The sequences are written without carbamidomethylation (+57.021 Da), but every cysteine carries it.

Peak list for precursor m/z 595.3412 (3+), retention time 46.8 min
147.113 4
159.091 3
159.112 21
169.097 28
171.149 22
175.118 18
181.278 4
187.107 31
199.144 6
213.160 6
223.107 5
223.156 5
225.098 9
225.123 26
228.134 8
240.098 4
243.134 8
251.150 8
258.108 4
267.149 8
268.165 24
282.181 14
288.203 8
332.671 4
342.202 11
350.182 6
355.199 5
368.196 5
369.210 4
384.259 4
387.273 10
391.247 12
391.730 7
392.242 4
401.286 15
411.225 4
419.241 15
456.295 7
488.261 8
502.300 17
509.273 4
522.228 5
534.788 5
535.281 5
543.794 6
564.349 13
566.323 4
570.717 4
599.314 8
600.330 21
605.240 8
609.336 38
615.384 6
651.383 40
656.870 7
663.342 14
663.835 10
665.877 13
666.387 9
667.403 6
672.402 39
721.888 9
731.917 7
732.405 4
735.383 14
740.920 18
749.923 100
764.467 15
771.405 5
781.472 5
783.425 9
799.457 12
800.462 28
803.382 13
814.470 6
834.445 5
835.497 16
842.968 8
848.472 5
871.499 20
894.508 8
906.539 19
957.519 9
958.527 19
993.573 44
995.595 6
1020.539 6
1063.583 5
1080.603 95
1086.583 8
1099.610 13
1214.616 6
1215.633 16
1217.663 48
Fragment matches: 175.118 (y1); 288.203 (y2); 401.286 (y3); 564.349 (y4); 651.383 (y5); 764.467 (y6); 835.497 (y7); 906.539 (y8); 993.573 (y9); 1080.603 (y10); 1217.663 (y11); 609.336 (y11(2+)); 665.877 (y12(2+)); 749.923 (y14(2+)); 799.457 (y15(2+)); 842.968 (y16(2+)); 187.107 (b2); 1020.539 (b11); 384.259 (y3-NH3); 1063.583 (y10-NH3); 600.330 (y11-H2O(2+)); 656.870 (y12-H2O(2+)); 740.920 (y14-H2O(2+)); 169.097 (b2-H2O); 268.165 (b3-H2O); 159.112 (a2); 223.156 (internal-LH-CO); 225.098 (internal-HS); 251.150 (internal-LH); 282.181 (internal-PAL); 355.199 (internal-SVPA); 419.241 (internal-PALH)
Sequence: VSVPALHSSAALSYLLR - 0.99
Modified residues: none; Theoretical neutral mass: 1782.9992 Da; Precursor error: +1.4 ppm; Share of listed intensity explained: 57%; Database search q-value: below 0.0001; Protein's organism: Saccharomyces cerevisiae; Neutral mass: 1783.002 Da; Residues the ladder does not order: P4-A5

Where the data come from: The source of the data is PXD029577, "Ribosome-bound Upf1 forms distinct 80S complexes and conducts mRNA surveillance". The sample derives from Saccharomyces cerevisiae. The sample: method: Orbitrap Fusion Lumos, C-terminal FLAG tag dataset. Protease: trypsin.